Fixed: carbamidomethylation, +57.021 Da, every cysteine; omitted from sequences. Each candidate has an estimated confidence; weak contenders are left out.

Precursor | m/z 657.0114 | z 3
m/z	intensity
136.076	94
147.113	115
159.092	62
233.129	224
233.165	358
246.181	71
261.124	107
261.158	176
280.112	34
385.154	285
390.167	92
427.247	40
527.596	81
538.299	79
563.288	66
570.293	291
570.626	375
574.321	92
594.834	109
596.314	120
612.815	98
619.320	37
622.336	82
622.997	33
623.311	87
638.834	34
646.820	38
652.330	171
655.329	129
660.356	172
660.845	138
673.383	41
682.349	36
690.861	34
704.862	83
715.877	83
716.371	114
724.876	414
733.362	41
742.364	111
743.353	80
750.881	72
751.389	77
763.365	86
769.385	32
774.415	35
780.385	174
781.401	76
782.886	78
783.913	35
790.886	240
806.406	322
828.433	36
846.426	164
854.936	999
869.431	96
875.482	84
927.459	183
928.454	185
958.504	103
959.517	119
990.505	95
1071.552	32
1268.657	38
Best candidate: IFPYEMLMVTNRGRNK - firm
Modifications: none; Theoretical neutral mass: 1968.0074 Da; Mass error: +2.5 ppm; Explained intensity: 52%; From protein: Actin-binding LIM protein 1 (ABLIM1, O14639); Protein positions: 715-730; Precursor neutral mass: 1968.012 Da; Stretches of unproven order: I1-F2, M8-R14
Peak labels: immonium Y at 136.076, y1 at 147.113, internal PY-CO at 233.129, a2 at 233.165, internal PY at 261.124, b2 at 261.158, internal PYE at 390.167, y9++ at 538.299, y14+++ at 570.293, y14+++ 13C at 570.626, y10++ at 594.834, y11++ at 660.356, y12-H2O++ at 715.877, y12-NH3++ at 716.371, y12++ at 724.876, y13++ at 806.406, y7-NH3 at 828.433, b14-NH3++ at 846.426, b14++ at 854.936

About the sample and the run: Species: Homo sapiens. Digestion protease: trypsin. Fragmentation was carried out by HCD.